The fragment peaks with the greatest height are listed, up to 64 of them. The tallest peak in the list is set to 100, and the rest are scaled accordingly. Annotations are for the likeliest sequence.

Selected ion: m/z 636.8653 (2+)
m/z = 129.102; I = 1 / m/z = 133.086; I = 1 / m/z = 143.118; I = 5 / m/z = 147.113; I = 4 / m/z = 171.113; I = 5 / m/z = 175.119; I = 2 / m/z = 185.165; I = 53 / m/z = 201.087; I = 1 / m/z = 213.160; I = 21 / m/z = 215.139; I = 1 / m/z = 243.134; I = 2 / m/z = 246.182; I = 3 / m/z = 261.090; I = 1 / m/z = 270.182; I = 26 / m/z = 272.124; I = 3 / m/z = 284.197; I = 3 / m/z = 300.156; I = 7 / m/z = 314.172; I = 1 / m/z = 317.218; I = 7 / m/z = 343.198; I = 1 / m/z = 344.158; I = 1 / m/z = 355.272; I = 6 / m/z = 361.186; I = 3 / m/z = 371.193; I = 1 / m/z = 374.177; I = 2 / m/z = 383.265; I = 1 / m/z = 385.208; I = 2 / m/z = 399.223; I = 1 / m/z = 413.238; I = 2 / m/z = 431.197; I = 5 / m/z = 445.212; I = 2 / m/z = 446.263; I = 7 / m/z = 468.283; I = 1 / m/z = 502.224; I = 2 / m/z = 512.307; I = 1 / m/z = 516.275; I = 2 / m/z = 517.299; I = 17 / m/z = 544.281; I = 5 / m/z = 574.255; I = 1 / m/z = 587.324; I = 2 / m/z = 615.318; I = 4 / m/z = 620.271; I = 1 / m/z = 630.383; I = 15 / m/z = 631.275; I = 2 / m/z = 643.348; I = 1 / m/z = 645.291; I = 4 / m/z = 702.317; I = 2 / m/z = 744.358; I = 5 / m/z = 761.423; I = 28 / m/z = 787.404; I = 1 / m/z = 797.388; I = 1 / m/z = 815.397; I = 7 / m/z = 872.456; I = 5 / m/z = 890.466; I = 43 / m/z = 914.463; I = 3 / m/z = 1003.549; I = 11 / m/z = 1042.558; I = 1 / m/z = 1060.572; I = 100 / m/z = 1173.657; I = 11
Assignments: y1+ +K = 147.113, y2+ +V = 246.182, y3+ +A = 317.218, y4+ +E = 446.263, y5+ +A = 517.299, y6+ +I = 630.383, y7+ +M = 761.423, y8+ +E = 890.466, y9+ +L = 1003.549, y10+ +G = 1060.572, y11+ +L = 1173.657, b2+ +VL = 213.160, b3+ +G = 270.182, b4+ +L = 383.265, b5+ +E = 512.307, b6+ +M = 643.348, y1-H2O+ = 129.102, y8-H2O+ = 872.456, y10-H2O+ = 1042.558, a2+ = 185.165, a4+ = 355.272, int LG-CO = 143.118, int LG = 171.113, int AE = 201.087, int LE-CO = 215.139, int LE = 243.134, int EM = 261.090, int AEA = 272.124, int LGL = 284.197, int GLE = 300.156, int IAE = 314.172, int AEAV = 371.193, int LEM = 374.177, int IAEA = 385.208, int LGLE = 413.238, int GLEM = 431.197, int EMIA = 445.212
Suggested sequence: VLGLEMIAEAVK (prob. 99%)
Modified residues: none
Theoretical neutral mass: 1271.7159 Da
Bonds covered: 11 of 11
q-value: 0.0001
Residues whose order the peaks leave open: none

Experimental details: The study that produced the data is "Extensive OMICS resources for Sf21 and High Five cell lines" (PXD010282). Species in the dataset: Spodoptera frugiperda and Trichoplusia ni. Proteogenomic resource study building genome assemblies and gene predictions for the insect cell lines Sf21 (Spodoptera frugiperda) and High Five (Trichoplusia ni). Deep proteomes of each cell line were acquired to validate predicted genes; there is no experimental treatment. Digestion: trypsin. Charge deconvolution was applied to those fragments whose charge was readable.